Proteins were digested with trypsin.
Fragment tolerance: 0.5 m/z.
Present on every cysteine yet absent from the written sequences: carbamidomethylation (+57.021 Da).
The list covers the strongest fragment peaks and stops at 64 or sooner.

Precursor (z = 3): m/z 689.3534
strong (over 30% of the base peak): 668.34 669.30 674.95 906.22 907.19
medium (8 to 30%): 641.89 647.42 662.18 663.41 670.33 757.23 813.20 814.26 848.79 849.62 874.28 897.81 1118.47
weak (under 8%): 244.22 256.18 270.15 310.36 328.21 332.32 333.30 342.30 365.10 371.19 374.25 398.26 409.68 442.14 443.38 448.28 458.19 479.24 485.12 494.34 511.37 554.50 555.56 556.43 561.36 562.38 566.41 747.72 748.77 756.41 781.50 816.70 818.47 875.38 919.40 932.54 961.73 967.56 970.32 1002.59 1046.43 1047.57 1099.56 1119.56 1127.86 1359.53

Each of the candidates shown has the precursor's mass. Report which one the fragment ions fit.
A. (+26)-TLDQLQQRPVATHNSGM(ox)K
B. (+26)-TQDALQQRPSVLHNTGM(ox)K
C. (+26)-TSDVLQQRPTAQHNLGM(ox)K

(+26)-TQDALQQRPSVLHNTGM(ox)K, labeled B. Totals of matched b and y ions: 1 for A, 15 for B and 4 for C.

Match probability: 0.85
Fragment ions: 906.22 is y16^2+; 848.79 is y15^2+; 813.20 is y14^2+; 647.42 is y17^3+; 442.14 is b4; 371.19 is b3; 756.41 is y13^2+; 970.32 is y17^2+; 566.41 is y5; 256.18 is b2; 1099.56 is y10; 1047.57 is b9-NH3